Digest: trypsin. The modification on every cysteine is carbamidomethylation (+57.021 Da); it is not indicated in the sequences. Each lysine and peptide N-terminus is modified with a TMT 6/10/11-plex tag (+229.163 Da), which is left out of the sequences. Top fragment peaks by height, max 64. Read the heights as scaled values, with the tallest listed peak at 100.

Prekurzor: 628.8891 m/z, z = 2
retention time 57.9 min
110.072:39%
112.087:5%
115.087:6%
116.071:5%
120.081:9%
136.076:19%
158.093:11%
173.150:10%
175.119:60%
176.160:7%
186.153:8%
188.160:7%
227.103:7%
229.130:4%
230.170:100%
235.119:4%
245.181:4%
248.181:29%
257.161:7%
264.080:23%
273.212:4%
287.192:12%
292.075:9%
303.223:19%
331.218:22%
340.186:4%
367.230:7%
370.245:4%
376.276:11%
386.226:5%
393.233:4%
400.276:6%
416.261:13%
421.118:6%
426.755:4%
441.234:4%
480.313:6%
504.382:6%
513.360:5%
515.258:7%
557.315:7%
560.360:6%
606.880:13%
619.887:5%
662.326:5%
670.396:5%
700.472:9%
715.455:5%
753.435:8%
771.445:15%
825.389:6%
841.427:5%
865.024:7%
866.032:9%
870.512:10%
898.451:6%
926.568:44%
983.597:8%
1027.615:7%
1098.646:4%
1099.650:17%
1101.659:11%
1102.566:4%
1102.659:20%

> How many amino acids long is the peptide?
It contains 9 residues.

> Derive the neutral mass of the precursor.
The m/z less the proton mass (1.00728), all multiplied by 2, is 1255.764 Da.

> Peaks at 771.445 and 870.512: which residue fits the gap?
The two peaks differ by 99.067; this matches valine (V), residue mass 99.068.

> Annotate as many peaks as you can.
175.119,y1 +R
700.472,y6
926.568,y8 +PE
331.218,b1 +T
557.315,b3 +PE
670.396,b4 +L
771.445,b5 +T
870.512,b6 +V
983.597,b7 +L
158.093,y1-NH3
257.161,y2-NH3
370.245,y3-NH3
753.435,b5-H2O
303.223,a1
400.276,a2
619.887,parent-H2O++
340.186,int PEL
441.234,int PELT
112.087,imm. R-NH3
230.170,whole tag

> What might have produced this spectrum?
TPELTVLVR
Chance of being right: 0.99

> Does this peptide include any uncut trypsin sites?
Zero missed sites.

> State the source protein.
Probable proteinase (Synpcc7942_1622, Q31MR7), residues 541 to 549.